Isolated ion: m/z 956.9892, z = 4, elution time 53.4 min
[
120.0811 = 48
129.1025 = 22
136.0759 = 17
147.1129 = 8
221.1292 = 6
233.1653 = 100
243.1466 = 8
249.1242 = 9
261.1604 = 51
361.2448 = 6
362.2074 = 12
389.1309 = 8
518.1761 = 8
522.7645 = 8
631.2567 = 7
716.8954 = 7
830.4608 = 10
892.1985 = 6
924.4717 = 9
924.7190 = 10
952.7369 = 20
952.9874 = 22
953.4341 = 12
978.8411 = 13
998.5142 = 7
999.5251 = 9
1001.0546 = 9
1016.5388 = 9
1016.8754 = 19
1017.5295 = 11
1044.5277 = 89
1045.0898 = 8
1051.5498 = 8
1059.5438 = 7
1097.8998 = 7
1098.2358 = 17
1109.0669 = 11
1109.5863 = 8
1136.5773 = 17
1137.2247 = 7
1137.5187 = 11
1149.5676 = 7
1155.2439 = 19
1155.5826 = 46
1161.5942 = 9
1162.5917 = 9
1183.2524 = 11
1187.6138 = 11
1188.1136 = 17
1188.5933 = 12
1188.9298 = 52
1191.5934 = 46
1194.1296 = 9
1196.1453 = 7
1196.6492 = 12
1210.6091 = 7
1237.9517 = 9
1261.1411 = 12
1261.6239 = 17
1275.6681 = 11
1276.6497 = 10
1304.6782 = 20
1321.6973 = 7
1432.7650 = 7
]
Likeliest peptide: IFTGDDELADELDSRFLIDINKLFPEEQAETLK
P(correct): 0.50
Next best: IFTGDDELADELDSRFLIDINKLFPEEQAETIK, 0.50
These differ only by I and L, which have the same mass.
Precursor neutral mass: 3823.928 Da
Marked peaks for the leading candidate:
ion	m/z
a2	233.1653
y9	1044.5277
y31+++	1188.9298
b2	261.1604
immonium F	120.0811
b30+++	1155.5826
y10	1191.5934
y1-H2O	129.1025
parent-NH3++++ iso1	952.9874
y11	1304.6782
parent-NH3++++	952.7369
y26+++ iso1	1016.8754
y30+++	1155.2439
y28+++ iso1	1098.2358
y25+++	978.8411
b22++	1261.1411
b3	362.2074
y20++ iso1	1196.6492
y14++	830.4608
y26+++	1016.5388
y17++	1001.0546
y32+++	1237.9517
internal FT	249.1242
y1	147.1129
internal TGDD	389.1309
y9++	522.7645
b2-H2O	243.1466
y27+++	1059.5438
y12	1432.7650
y28+++	1097.8998
y20++	1196.1453
y12++	716.8954
internal FT-CO	221.1292
y3	361.2448

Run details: Species listed for the study: Nitratidesulfovibrio vulgaris str. Hildenborough and Methanococcus maripaludis S2. Sample conditions: treatment: monoculture; material: whole cells; medium: CCMA medium, anaerobic, 37 °C; time: stationary phase. Protein digestion was performed with trypsin. Instrument and fragmentation method: Orbitrap Exploris 480, HCD.